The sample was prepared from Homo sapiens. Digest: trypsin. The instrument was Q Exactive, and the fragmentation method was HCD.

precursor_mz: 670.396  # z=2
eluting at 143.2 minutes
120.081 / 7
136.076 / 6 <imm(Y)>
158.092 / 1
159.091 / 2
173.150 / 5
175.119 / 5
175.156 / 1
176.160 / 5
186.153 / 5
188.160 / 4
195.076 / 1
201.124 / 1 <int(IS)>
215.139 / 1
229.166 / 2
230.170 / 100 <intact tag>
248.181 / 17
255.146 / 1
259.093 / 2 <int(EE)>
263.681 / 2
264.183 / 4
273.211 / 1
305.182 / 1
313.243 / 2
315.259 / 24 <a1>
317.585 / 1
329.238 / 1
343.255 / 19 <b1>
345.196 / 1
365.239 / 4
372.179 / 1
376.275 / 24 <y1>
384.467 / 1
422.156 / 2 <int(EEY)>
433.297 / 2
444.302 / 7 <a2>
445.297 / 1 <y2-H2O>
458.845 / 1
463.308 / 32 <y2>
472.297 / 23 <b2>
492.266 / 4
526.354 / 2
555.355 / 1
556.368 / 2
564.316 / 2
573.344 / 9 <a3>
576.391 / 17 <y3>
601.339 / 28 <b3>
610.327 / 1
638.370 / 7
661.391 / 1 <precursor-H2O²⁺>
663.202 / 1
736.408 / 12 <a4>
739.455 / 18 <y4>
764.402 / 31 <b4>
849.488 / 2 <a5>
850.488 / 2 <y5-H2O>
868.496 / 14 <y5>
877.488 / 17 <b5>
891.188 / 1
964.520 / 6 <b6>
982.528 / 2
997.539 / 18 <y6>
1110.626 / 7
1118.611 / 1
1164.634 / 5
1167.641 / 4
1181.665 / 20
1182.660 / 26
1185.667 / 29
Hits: {"[TMT6plex]-IEEYISK[TMT6plex]": "80%", "[TMT6plex]-LEEYISK[TMT6plex]": "15%"}
Leucine and isoleucine cannot be told apart here.
Measured neutral mass: 1338.777 Da